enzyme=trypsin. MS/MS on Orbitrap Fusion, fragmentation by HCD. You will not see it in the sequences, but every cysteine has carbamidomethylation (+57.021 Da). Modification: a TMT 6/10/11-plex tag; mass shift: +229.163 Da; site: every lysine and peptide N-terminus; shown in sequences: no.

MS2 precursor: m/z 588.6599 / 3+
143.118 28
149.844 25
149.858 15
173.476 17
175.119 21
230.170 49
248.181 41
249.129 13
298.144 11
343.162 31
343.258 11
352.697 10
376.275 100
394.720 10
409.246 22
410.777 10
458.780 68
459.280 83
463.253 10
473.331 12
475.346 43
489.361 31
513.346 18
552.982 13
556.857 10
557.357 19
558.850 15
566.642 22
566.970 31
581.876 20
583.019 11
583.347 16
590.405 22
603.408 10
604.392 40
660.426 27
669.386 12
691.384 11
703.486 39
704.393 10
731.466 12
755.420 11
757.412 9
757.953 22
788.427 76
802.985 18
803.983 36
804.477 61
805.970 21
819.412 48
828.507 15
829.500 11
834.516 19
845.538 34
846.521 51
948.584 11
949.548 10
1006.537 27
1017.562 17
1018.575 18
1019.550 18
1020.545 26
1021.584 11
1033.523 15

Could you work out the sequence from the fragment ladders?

Precursor m/z 588.6599, charge 3+, neutral mass 1762.958 Da.

Starting from water plus a proton (19.018), the y series reads from the C-terminus:
y1 376.275: +357.257 = K(+229.16)
y2 475.346: +99.071 = V
y3 603.408: +128.062 = Q
y4 660.426: +57.018 = G
y5 731.466: +71.040 = A
From the last y ion up to MH+: 1032.50 = a gap, not read here

The b-ion series, read from the N-terminus, with a start of 1.007 (one proton):
b1 343.258: +342.251 = L/I with the terminal +229.16
b3 557.357: +214.099 = a gap (could be D + V, in either order)
b4 704.393: +147.036 = M(+15.99)
b5 819.412: +115.019 = D
b7 1033.523: +214.111 = a gap (could be D + V, in either order)

That gives L[214.099]M(ox)D[214.111]AGQVK; these steps do not settle the rest. L is written for L/I.

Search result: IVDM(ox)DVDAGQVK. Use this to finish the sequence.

VD weighs 214.095, for the gap of 214.099.
VD weighs 214.095, for the gap of 214.111.
Peptide mass: 1762.954 Da (calculated).

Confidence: 99%
Ions assigned: {"whole tag": 230.170, "b1": 343.258, "y1": 376.275, "y2": 475.346, "b3": 557.357, "y3": 603.408, "y4": 660.426, "b4": 704.393, "y5": 731.466, "b5-CH4SO": 755.420, "b5": 819.412, "b7": 1033.523}